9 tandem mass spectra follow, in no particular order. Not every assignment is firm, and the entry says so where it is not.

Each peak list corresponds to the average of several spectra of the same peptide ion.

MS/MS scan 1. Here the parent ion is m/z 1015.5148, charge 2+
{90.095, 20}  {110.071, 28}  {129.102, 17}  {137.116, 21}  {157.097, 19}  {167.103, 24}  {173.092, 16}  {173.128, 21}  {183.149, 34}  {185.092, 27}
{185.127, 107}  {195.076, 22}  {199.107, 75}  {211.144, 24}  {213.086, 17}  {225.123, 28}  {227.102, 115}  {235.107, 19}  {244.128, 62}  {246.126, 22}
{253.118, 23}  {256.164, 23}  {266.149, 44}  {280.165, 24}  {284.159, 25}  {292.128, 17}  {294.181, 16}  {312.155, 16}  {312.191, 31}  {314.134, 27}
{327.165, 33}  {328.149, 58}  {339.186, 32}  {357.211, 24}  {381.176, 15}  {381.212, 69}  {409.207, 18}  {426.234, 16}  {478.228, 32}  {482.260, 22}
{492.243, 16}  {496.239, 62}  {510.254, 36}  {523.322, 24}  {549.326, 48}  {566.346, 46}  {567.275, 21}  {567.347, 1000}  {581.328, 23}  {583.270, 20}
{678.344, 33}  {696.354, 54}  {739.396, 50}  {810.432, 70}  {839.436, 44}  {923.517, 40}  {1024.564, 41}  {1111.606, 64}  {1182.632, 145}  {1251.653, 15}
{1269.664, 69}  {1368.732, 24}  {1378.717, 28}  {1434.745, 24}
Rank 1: LSPEM[Carbamidomethyl]VSASTLAGDPITAR[Carbamidomethyl]
Confidence: 55%
Fragment matches: 839.436 [y8-H2O]; 280.165 [b3-H2O]; 409.207 [b4-H2O]; 696.354 [b6-H2O]; 173.128 [a2]

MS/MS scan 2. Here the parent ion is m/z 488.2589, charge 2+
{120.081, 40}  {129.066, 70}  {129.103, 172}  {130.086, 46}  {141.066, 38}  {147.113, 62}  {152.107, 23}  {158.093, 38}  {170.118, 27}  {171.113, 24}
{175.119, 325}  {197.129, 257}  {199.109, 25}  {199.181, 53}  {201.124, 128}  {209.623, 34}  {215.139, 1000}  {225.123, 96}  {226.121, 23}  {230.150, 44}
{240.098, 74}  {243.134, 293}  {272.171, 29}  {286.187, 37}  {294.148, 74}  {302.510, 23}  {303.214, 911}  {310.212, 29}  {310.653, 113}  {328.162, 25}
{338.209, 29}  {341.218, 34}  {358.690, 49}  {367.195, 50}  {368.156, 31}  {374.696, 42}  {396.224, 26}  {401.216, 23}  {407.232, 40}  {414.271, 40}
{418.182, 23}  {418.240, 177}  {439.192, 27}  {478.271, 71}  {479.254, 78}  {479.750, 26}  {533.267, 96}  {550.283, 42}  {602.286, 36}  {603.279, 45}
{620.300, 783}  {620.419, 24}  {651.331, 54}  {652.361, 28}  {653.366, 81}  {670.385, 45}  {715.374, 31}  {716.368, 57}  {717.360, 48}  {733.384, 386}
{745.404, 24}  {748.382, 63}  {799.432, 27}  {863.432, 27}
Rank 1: ELISDDKR
Confidence: 99%
Fragment matches: 175.119 [y1]; 303.214 [y2]; 418.240 [y3]; 533.267 [y4]; 620.300 [y5]; 310.653 [y5^2]; 733.384 [y6]; 367.195 [y6^2]; 243.134 [b2]; 158.093 [y1-NH3]; 286.187 [y2-NH3]; 602.286 [y5-H2O]; 603.279 [y5-NH3]; 715.374 [y6-H2O]; 225.123 [b2-H2O]; 338.209 [b3-H2O]; 215.139 [a2]; 479.254 [parent-H2O^2]; 479.750 [parent-NH3^2]; 201.124 [internal IS]

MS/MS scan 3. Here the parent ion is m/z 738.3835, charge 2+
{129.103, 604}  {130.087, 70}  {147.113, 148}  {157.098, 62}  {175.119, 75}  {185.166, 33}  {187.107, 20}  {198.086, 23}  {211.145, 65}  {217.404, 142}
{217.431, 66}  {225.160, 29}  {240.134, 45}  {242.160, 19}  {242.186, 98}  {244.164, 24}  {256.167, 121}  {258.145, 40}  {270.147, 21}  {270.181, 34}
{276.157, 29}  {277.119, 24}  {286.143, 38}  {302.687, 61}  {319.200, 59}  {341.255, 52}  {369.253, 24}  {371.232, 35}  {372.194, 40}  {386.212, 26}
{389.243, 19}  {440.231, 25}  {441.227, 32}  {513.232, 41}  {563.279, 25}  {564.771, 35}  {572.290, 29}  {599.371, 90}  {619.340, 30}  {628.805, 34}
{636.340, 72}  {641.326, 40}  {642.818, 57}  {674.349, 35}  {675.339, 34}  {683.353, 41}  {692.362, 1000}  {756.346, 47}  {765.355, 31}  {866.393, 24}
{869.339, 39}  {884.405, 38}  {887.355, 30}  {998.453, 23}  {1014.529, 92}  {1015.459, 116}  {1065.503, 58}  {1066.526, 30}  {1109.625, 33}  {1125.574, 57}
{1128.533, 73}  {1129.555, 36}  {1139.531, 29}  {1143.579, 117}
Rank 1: LKEC[Carbamidomethyl]CDKPLLEK
Confidence: 90%
Fragment matches: 147.113 [y1]; 276.157 [y2]; 389.243 [y3]; 599.371 [y5]; 242.186 [b2]; 371.232 [b3]; 129.103 [y1-H2O]; 130.087 [y1-NH3]; 258.145 [y2-H2O]; 225.160 [b2-NH3]

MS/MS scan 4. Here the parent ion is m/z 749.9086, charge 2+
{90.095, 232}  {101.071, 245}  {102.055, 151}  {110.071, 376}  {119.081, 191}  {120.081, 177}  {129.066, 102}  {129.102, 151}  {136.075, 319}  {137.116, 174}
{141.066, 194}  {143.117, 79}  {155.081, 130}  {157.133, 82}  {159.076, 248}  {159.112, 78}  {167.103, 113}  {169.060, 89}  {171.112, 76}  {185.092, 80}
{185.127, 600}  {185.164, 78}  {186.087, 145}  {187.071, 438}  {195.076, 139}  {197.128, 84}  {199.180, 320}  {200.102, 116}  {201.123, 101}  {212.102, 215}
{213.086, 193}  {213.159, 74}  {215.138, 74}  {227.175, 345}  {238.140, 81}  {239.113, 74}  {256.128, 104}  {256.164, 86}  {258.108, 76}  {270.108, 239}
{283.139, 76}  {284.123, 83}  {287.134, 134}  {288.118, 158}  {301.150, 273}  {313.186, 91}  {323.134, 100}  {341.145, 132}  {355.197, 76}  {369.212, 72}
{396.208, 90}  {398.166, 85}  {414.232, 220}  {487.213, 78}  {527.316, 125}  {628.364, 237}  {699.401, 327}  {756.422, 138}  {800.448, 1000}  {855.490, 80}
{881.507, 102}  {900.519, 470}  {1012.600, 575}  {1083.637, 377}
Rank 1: GETQALVTATLGTAR[Label:13C(6)15N(4)]
Confidence: 99%
Protein: Polyribonucleotide nucleotidyltransferase (pnp, P05055)
Fragment matches: 185.127 [y1]; 256.164 [y2]; 414.232 [y4]; 527.316 [y5]; 628.364 [y6]; 699.401 [y7]; 800.448 [y8]; 1012.600 [y10]; 1083.637 [y11]; 187.071 [b2]; 288.118 [b3]; 487.213 [b5]; 881.507 [y9-H2O]; 169.060 [b2-H2O]; 270.108 [b3-H2O]; 398.166 [b4-H2O]; 159.076 [a2]; 143.117 [internal LG-CO]; 171.112 [internal LG]; 185.164 [internal LV-CO]; 197.128 [internal TL-H2O]; 200.102 [internal QA]; 201.123 [internal VT]; 213.159 [internal LV]; 215.138 [internal TL]; 283.139 [internal TQA-H2O]; 301.150 [internal TQA]; 313.186 [internal QAL]; 101.071 [imm(Q)]; 102.055 [imm(E)]

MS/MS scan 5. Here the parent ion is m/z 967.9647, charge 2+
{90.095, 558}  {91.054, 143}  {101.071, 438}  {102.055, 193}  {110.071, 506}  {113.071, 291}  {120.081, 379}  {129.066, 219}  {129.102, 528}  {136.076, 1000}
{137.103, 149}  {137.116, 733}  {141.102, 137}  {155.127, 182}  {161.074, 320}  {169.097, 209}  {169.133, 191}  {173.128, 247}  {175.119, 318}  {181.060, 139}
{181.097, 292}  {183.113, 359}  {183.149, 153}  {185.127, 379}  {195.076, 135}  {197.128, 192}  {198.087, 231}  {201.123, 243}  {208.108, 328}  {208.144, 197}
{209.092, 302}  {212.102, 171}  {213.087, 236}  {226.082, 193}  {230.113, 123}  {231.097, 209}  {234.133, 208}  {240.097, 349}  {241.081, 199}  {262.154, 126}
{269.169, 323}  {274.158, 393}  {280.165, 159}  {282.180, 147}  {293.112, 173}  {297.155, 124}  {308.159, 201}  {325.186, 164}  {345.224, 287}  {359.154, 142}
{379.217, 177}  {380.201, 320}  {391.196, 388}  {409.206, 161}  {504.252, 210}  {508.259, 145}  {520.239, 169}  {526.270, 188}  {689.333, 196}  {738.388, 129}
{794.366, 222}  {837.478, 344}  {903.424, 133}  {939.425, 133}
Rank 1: QPVTEQEIASYYEQNK[Label:13C(6)15N(2)]
Confidence: 90%
Protein: Periplasmic chaperone PpiD (ppiD, P0ADY1)
Fragment matches: 155.127 [y1]; 269.169 [y2]; 526.270 [y4]; 689.333 [y5]; 939.425 [y7]; 325.186 [b3]; 137.116 [y1-H2O]; 379.217 [y3-H2O]; 380.201 [y3-NH3]; 508.259 [y4-H2O]; 208.108 [b2-H2O]; 209.092 [b2-NH3]; 308.159 [b3-NH3]; 409.206 [b4-NH3]; 794.366 [b7-H2O]; 101.071 [a1]; 359.154 [internal TEQ]; 102.055 [imm(E)]; 136.076 [imm(Y)]

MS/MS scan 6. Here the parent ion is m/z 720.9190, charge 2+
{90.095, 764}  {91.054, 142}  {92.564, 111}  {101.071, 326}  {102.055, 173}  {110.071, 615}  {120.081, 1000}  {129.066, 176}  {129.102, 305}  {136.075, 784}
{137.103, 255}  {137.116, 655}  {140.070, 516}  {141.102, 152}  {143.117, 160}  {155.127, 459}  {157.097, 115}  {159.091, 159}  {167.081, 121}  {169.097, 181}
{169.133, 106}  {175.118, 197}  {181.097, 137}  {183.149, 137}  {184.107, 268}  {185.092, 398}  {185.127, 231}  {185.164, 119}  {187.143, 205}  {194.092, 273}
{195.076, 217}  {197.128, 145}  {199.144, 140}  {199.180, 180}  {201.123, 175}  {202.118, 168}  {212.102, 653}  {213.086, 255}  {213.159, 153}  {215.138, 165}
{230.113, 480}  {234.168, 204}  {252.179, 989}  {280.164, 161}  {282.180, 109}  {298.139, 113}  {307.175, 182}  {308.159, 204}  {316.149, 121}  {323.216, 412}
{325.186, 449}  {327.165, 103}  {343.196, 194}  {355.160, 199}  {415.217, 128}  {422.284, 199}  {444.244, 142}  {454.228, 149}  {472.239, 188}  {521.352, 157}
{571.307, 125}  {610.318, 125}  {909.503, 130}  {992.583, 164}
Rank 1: QTLLGN[Deamidated]SLVVVAPK[Deamidated]
Confidence: 60%
Fragment matches: 230.113 [b2]; 343.196 [b3]; 212.102 [b2-H2O]; 213.086 [b2-NH3]; 325.186 [b3-H2O]; 610.318 [b6-H2O]; 909.503 [b9-H2O]; 101.071 [a1]; 202.118 [a2]

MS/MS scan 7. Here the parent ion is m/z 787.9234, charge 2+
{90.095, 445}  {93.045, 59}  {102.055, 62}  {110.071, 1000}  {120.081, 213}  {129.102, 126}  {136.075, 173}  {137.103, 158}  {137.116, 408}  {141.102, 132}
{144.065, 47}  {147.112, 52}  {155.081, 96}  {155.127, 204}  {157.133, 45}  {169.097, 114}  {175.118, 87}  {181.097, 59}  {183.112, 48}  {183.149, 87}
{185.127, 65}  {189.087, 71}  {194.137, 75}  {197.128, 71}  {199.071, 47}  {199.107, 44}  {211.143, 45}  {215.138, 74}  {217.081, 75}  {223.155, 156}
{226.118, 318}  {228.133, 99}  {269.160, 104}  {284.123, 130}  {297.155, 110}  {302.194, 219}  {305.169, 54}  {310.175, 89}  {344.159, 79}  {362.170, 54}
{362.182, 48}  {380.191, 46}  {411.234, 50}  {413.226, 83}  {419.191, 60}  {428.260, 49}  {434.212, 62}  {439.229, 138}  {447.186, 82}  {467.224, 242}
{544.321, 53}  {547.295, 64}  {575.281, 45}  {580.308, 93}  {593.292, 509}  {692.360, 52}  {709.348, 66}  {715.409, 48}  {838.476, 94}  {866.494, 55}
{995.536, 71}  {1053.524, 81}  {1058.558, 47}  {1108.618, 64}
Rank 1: DTLHLEGK[Label:13C(6)15N(2)]ELEFK[Label:13C(6)15N(2)]
Confidence: 99%
Protein: Small ribosomal subunit protein bS1 (rpsA, P0AG67)
Fragment matches: 155.127 [y1]; 302.194 [y2]; 544.321 [y4]; 866.494 [y7]; 995.536 [y8]; 1108.618 [y9]; 217.081 [b2]; 467.224 [b4]; 580.308 [b5]; 709.348 [b6]; 137.116 [y1-H2O]; 413.226 [y3-H2O]; 199.071 [b2-H2O]; 189.087 [a2]; 439.229 [a4]; 362.182 [internal HLE-H2O]; 380.191 [internal HLE]; 102.055 [imm(E)]; 110.071 [imm(H)]; 120.081 [imm(F)]

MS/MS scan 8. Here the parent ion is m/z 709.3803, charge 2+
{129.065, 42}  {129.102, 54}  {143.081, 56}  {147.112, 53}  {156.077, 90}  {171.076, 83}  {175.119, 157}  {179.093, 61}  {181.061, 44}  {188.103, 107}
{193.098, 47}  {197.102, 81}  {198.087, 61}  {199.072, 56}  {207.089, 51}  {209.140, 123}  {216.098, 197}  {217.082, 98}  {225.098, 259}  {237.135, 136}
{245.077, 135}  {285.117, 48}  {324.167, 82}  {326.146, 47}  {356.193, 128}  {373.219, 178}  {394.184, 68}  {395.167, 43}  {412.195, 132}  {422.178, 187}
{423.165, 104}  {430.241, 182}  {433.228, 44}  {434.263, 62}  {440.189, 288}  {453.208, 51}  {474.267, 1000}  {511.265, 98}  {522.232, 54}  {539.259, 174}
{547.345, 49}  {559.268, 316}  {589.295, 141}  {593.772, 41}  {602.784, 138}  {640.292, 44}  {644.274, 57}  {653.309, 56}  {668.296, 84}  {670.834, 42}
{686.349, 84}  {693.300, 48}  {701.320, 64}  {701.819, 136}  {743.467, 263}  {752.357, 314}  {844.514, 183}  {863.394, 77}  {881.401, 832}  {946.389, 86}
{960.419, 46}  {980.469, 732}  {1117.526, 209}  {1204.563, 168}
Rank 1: DET[Carbamyl]GKTPVLTSVK
Confidence: 90%
Protein: Aspartate aminotransferase (aspC, P00509)
Fragment matches: 147.112 [y1]; 434.263 [y4]; 547.345 [y5]; 743.467 [y7]; 844.514 [y8]; 245.077 [b2]; 129.102 [y1-H2O]; 217.082 [a2]

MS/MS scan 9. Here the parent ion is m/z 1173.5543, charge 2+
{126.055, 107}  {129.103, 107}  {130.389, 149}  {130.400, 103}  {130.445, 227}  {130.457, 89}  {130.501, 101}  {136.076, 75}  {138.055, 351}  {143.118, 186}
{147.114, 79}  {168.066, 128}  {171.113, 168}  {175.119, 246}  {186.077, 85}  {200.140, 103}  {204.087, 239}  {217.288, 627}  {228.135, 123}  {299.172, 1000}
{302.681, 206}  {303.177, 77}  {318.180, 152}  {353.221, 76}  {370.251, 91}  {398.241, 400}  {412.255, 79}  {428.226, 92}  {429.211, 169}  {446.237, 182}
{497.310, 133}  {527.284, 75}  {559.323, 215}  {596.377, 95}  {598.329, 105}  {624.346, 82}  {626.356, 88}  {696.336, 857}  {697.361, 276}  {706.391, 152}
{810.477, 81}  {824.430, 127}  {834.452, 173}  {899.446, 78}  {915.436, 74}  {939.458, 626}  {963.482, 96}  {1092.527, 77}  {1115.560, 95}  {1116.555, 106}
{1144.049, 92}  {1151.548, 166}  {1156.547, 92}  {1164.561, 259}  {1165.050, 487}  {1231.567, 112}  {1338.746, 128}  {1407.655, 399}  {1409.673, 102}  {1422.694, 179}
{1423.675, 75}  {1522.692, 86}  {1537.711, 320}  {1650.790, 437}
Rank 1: IANLFDKDYETVYGYQTAGR with a sodium ion in place of a proton (+21.982 Da); the site is not settled
Confidence: 99%
Protein: Vitamin B12 transporter BtuB (btuB, P06129)
Fragment matches: 175.119 [y1]; 303.177 [y3]; 915.436 [y8]; 1115.560 [y10]; 1407.655 [y12]; 1522.692 [y13]; 1650.790 [y14]; 299.172 [b3]; 412.255 [b4]; 559.323 [b5]; 696.336 [b6]; 824.430 [b7]; 939.458 [b8]; 1231.567 [b10]; 1164.561 [parent-H2O^2]; 1165.050 [parent-NH3^2]; 200.140 [internal NL-CO]; 228.135 [internal NL]; 446.237 [internal ANLF]; 136.076 [imm(Y)]; 1116.555 [y10 isotope]

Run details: Source organism: Escherichia coli. Dissociation method: HCD.